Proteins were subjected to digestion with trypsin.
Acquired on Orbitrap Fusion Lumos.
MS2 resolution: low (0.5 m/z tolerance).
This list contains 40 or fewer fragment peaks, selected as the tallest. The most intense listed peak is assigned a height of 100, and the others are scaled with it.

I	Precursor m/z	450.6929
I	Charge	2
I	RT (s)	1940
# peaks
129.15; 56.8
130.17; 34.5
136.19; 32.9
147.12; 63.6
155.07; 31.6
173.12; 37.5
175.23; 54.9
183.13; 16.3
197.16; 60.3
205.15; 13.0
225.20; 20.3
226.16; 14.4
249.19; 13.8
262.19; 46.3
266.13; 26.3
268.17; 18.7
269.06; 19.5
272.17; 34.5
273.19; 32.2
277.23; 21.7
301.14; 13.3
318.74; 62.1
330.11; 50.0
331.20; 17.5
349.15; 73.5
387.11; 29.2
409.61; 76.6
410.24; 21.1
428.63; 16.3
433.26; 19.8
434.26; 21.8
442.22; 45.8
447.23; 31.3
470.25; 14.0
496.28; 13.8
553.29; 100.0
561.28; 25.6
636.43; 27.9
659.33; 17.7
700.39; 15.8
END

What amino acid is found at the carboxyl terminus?
K, that is, lysine.

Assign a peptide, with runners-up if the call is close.
- EAM[Oxidation]GFSDK (confident)

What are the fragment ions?
129.15 = y1-H2O+, 147.12 = y1+, 173.12 = a2+, 183.13 = b2-H2O+, 262.19 = y2+, 277.23 = y5++, 330.11 = b3-H2O+, 349.15 = y3+, 387.11 = b4-H2O+, 496.28 = y4+, 553.29 = y5+, 700.39 = y6+

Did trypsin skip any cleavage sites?
No, none.

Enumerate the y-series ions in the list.
y1, y2, y3, y4, y5 and y6.

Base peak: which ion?
Ion: y5+. m/z: 553.29. Corresponds to the last 5 residues (GFSDK), charge 1+.